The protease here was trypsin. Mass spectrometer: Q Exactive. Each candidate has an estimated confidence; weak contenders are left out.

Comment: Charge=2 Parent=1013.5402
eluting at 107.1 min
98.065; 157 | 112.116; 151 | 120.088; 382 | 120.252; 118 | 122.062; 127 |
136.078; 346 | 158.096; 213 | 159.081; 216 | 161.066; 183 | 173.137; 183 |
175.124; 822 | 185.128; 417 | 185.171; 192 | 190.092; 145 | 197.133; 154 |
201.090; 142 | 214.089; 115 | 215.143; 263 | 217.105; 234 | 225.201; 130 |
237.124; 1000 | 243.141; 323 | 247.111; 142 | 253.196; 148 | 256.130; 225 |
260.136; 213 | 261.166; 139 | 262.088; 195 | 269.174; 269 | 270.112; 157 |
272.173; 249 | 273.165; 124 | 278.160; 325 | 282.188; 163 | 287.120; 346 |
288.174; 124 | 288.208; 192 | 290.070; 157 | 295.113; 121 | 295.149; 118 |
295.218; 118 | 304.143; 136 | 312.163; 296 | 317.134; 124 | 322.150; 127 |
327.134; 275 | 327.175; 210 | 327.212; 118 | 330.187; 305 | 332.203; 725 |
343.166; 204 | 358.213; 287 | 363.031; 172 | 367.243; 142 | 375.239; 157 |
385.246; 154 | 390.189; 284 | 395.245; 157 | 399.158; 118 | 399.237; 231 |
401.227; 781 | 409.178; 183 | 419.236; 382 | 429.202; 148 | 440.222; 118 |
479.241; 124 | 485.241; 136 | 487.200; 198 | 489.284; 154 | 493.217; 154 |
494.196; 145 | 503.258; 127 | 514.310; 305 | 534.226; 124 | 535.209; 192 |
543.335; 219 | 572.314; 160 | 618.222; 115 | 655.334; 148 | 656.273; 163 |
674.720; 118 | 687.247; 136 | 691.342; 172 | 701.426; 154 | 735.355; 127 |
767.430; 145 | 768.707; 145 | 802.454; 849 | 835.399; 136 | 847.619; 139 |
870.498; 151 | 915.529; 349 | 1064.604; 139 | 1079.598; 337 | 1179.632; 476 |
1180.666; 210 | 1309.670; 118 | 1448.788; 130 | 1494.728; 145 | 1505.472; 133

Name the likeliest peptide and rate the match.
- ALFSIEGETYITASPASLR	99%

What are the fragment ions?
802.454: y8 | 175.124: y1 | 401.227: b4-18 | 332.203: b3 | 1179.632: y11 | 185.128: b2 | 419.236: b4 | 915.529: y9 | 136.078: immonium Y | 514.310: b5-18 | 358.213: y3-17 | 256.130: int(ASP) | 543.335: y5 | 158.096: y1-17 | 327.175: int(ASPA) | 343.166: int(SPAS) | 288.208: y2 | 375.239: y3 | 701.426: y7 | 429.202: int(IEGE) | 1494.728: y14

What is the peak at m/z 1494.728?
m/z 1494.728 = y14; the last 14 residues (EGETYITASPASLR), charge 1+.

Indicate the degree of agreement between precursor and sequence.
The calculated m/z comes out at 1013.5282, for an error of +11.8 ppm.

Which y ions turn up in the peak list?
y1, y2, y3, y5, y7, y8, y9, y11 and y14.

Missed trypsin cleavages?
No missed cleavages.